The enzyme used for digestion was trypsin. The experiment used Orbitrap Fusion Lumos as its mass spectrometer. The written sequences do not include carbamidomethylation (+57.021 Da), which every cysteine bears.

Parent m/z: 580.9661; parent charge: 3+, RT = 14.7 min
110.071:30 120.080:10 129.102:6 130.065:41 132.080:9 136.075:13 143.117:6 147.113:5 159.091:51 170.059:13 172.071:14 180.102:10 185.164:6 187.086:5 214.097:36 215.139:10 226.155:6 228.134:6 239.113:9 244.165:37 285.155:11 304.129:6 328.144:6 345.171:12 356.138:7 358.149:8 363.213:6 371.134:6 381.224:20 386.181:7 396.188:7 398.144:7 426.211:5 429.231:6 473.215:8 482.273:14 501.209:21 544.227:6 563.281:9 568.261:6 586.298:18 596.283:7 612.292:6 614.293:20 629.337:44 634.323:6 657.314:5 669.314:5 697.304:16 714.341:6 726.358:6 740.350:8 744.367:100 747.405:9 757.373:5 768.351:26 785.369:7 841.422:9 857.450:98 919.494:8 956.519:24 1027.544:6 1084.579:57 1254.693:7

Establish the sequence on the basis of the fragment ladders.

The precursor has m/z 580.9661 and charge 3+, which gives a neutral mass of 1739.876 Da.

The y ladder begins at 19.018 (water plus a proton) and is read from the C-terminus:
y1 147.113: +128.095 = K
y2 244.165: +97.052 = P
y3 381.224: +137.059 = H
y4 482.273: +101.049 = T
y5 629.337: +147.064 = F
y6 744.367: +115.030 = D
y7 857.450: +113.083 = L/I
y8 956.519: +99.069 = V
y9 1027.544: +71.025 = A
y10 1084.579: +57.035 = G
y12 1254.693: +170.114 = a mass that would fit A + V, or G + L/I
Beyond the last y ion, up to the whole peptide (MH+): 486.19 = a gap that this step does not resolve

In the b series, reading runs from the N-terminus and begins at a proton (1.007):
b(n) 544.227: +543.220 = a gap that this step does not resolve
b(n) 657.314: +113.087 = L/I
b(n) 714.341: +57.027 = G
b(n) 785.369: +71.028 = A

Across the two ladders, b 544.227 to the complement of y 1254.693: 57.03 = G

What the steps support is (486.19 Da)GLGAVLDFTHPK; they leave the rest open. Leu and Ile weigh the same, so both are written L.

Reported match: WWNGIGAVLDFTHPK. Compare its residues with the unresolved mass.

- WWN: calculated 486.202, observed 486.19
Whole peptide: calculated 1739.878 Da, measured 1739.876.

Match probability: 99%
Explained peaks: y1+ +K (147.113), y2+ +P (244.165), y3+ +H (381.224), y4+ +T (482.273), y5+ +F (629.337), y6+ +D (744.367), y7+ +L (857.450), y7++ (429.231), y8+ +V (956.519), y9+ +A (1027.544), y10+ +G (1084.579), y12+ +GI (1254.693), b4+ (544.227), b5+ +I (657.314), b6+ +G (714.341), b7+ +A (785.369), y1-H2O+ (129.102), y2-H2O+ (226.155), y3-H2O+ (363.213), y6-H2O+ (726.358), b6-NH3+ (697.304), b7-NH3+ (768.351), b13-H2O++ (740.350), a2+ (345.171), a7+ (757.373), internal NG (172.071), internal GIG (228.134), internal TH (239.113), internal NGI (285.155), internal WNG (358.149), internal FTH (386.181), internal DFTH (501.209), H immonium (110.071), F immonium (120.080), W immonium (159.091)